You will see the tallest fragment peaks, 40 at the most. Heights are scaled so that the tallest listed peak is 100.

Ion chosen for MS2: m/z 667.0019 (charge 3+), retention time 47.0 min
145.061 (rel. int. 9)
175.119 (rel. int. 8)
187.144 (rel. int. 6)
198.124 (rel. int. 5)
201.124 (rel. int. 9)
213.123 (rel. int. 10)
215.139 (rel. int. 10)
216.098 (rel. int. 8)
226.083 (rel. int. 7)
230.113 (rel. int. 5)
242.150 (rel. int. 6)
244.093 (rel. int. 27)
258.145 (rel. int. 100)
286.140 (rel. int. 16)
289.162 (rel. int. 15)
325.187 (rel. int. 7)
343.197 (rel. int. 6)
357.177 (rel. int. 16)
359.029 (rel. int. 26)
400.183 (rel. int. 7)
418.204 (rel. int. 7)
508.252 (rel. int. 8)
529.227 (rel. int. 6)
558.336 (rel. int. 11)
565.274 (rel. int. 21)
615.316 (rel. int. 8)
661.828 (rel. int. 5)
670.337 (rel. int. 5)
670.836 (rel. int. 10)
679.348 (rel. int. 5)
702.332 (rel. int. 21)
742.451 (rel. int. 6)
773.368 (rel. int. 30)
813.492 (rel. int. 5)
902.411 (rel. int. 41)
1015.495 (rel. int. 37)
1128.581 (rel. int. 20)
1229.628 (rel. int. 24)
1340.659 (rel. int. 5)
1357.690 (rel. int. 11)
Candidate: (+57.02)-DLNELQTLIEAHFENR - 70%
Neutral mass: 1997.984 Da
Marked peaks: y1 175.119, y2 289.162, y3 418.204, y4 565.274, y5 702.332, y6 773.368, y7 902.411, y8 1015.495, y8++ 508.252, y9 1128.581, y10 1229.628, y10++ 615.316, y11 1357.690, y11++ 679.348, b2 286.140, b3 400.183, b4 529.227, y11-NH3 1340.659, y11-H2O++ 670.337, y11-NH3++ 670.836, a1 145.061, a2 258.145, internal TL-CO 187.144, internal TL 215.139, internal NE-CO 216.098, internal NE-H2O 226.083, internal QT 230.113, internal LQ 242.150, internal NE 244.093, internal LQT-H2O 325.187, internal LQT 343.197, internal LNE 357.177

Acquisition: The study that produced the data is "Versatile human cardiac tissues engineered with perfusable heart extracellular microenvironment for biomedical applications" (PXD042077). This one is from Sus scrofa domesticus. Conditions of this sample: material: decellularized heart extracellular matrix hydrogel. Protein cleavage by trypsin. The measurements used Q Exactive HF as the mass spectrometer and HCD for fragmentation.